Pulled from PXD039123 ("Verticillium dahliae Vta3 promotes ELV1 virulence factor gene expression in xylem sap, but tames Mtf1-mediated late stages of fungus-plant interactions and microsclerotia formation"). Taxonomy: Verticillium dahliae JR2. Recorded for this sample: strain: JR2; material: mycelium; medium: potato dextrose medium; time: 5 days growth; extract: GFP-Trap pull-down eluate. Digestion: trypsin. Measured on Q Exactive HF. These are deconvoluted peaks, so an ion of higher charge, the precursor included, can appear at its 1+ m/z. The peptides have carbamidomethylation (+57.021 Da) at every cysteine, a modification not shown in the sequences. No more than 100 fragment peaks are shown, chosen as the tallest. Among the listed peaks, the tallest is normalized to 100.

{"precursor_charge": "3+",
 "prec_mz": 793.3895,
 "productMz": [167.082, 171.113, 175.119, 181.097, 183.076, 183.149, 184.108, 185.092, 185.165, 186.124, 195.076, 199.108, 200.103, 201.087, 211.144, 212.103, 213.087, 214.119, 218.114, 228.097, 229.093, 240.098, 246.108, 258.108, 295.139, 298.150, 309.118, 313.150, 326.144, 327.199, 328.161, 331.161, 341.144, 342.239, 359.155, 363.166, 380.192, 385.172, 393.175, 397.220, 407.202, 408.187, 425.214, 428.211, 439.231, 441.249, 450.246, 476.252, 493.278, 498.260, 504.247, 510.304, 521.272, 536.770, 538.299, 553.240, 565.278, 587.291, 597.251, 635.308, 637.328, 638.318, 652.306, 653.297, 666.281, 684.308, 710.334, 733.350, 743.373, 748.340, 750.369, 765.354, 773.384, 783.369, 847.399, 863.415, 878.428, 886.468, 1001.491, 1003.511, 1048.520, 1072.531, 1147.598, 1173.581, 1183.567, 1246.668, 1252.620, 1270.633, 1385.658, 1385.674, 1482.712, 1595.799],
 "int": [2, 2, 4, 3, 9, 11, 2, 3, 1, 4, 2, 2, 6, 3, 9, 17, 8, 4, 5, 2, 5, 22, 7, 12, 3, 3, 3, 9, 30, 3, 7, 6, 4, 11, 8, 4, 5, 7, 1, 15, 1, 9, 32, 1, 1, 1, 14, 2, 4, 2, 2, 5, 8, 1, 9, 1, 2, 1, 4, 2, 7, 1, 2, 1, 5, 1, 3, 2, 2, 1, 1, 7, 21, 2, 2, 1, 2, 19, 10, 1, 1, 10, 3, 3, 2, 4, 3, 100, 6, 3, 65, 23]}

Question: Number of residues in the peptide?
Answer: It contains 22 residues.

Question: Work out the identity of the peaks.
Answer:
175.119	y1
450.246	y4
773.384	y6
886.468	y7
1001.491	y8
1072.531	y9
536.770	y9²⁺
1173.581	y10
587.291	y10²⁺
1270.633	y11
1385.658	y12
1482.712	y13
1595.799	y14
201.087	b2
258.108	b3
359.155	b4
783.369	b8
1252.620	y11-H2O
733.350	y13-NH3²⁺
183.076	b2-H2O
240.098	b3-H2O
341.144	b4-H2O
666.281	b7-H2O
765.354	b8-H2O
863.415	b17-NH3²⁺
331.161	a4
171.113	internal TP-CO
181.097	internal TP-H2O
183.149	internal LP-CO
184.108	internal PN-CO
185.092	internal PD-CO
186.124	internal NV-CO
199.108	internal TP
211.144	internal LP
212.103	internal PN
213.087	internal PD
214.119	internal NV
228.097	internal SGT-H2O
229.093	internal NN
246.108	internal SGT
295.139	internal TPN-H2O
313.150	internal TPN
326.144	internal PNN
328.161	internal NNV
385.172	internal DPTA
425.214	internal PNNV
441.249	internal NNVL
538.299	internal PNNVL
597.251	internal PDPTAD

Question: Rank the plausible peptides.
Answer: (+42.01)-ASGTPNNVLPDPTADLHWGAFR [0.99]

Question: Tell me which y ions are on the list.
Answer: y1, y4, y6, y7, y8, y9, y10, y11, y12, y13 and y14.

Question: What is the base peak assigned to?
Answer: mz=1270.633; ion=y11; description=the last 11 residues (PTADLHWGAFR), charge 1+